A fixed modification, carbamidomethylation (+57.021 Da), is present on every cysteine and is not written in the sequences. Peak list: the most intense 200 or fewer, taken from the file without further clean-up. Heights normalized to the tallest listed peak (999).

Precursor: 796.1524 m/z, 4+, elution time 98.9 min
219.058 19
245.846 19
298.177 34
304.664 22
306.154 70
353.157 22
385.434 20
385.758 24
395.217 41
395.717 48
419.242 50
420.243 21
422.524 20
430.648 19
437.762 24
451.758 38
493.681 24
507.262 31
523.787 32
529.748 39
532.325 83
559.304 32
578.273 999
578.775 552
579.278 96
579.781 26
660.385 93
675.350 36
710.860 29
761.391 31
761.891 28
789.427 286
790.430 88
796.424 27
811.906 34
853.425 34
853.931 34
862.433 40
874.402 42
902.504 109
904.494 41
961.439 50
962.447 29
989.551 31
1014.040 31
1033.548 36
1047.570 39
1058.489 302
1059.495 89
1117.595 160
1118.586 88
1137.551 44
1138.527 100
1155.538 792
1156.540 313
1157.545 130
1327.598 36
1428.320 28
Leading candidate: PAHILQEISGAYSATTTITAPPSGGQQNGGEK
ID confidence: fairly confident
Mods: none; Elemental formula: C136H217N39O49; Calculated monoisotopic mass: 3180.5687 Da; Share of listed intensity explained: 87%; Backbone bonds with an ion: 13 of 31; Neutral mass: 3180.580 Da; Order not fixed by the main ion series: P1-H3, Y12-A20, G24-K32
Assigned peaks:
306.154	b3
395.217	b7(2+)
419.242	b4
420.243	b4 13C
451.758	b8(2+)
523.787	b10(2+)
529.748	y11(2+)
532.325	b5
559.304	b11(2+)
578.273	y12(2+)
578.775	y12(2+) 13C
579.278	y12(2+) 13C2
579.781	y12(2+) 13C3
660.385	b6
675.350	b13-H2O(2+)
710.860	b14-H2O(2+)
761.391	b15-H2O(2+)
761.891	b15-H2O(2+) 13C
789.427	b7
790.430	b7 13C
811.906	b16-H2O(2+)
862.433	b17-H2O(2+)
874.402	y9
902.504	b8
961.439	y10
962.447	y10 13C
989.551	b9
1014.040	b20(2+)
1058.489	y11
1059.495	y11 13C
1117.595	b11
1138.527	y12-NH3
1155.538	y12
1156.540	y12 13C
1157.545	y12 13C2

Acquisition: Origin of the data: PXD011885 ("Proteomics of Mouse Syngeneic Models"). The sample under study is from Mus musculus. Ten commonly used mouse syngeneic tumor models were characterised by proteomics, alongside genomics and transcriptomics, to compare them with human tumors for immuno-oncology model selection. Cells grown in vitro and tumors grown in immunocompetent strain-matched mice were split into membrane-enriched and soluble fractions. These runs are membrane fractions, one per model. The sample: strain: LLCsr; tumor type: lung cancer; extract: membrane-enriched fraction. Enzyme used for proteolysis: trypsin. Tandem mass spectra were obtained on Q Exactive by means of HCD fragmentation.